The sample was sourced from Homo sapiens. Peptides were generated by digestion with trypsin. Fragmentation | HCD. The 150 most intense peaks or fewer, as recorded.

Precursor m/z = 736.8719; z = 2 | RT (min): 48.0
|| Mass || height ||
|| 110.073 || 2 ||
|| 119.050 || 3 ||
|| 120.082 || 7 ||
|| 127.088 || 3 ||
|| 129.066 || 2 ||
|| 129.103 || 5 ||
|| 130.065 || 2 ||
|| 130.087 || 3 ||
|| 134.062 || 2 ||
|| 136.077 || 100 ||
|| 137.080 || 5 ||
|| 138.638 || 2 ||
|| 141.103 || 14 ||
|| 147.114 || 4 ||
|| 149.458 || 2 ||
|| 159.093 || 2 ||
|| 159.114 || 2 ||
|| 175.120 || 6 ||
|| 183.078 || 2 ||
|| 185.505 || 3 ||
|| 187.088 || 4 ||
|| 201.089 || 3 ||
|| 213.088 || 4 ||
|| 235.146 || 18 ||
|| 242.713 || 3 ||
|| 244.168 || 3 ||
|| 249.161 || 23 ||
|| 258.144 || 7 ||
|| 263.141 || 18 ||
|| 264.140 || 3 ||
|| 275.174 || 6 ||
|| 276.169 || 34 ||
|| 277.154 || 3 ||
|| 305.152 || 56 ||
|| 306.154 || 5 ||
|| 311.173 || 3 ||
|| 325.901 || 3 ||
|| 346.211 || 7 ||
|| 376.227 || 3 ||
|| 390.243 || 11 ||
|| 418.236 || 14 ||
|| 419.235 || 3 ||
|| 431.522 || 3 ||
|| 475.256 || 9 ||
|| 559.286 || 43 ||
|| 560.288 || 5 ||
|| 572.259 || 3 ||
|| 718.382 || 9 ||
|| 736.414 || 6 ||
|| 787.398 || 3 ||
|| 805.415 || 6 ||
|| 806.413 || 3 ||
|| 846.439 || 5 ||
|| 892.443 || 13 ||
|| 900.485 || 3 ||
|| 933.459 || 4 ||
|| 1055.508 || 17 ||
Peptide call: (ac)-VYIYSSGSVEAQK [confident, 99%]
Mods: acetylation on the N-terminus
Molecular formula: C66H101N15O23
Calculated mass: 1471.7195 Da
Mass error: +6.6 ppm
Share of listed intensity explained: 55%
From protein: Enolase-phosphatase E1 (ENOPH1, Q9UHY7)
Position in protein: 149-161
Neutral mass: 1471.729 Da
Stretches of unproven order: V1-Y2, G7-V9
Explained peaks:
y1-H2O: 129.10
y1-NH3: 130.09
imm. Y: 136.08
imm. Y isotope: 137.08
y1: 147.11
EA-H2O internal: 183.08
EA internal: 201.09
y2-NH3: 258.14
y2: 275.17
a2: 277.15
b2: 305.15
b2 isotope: 306.15
y3: 346.21
a3: 390.24
b3: 418.24
b3 isotope: 419.24
y4: 475.26
y7: 718.38
y8-H2O: 787.40
y8: 805.42
y8 isotope: 806.41
y9: 892.44
y10: 1055.51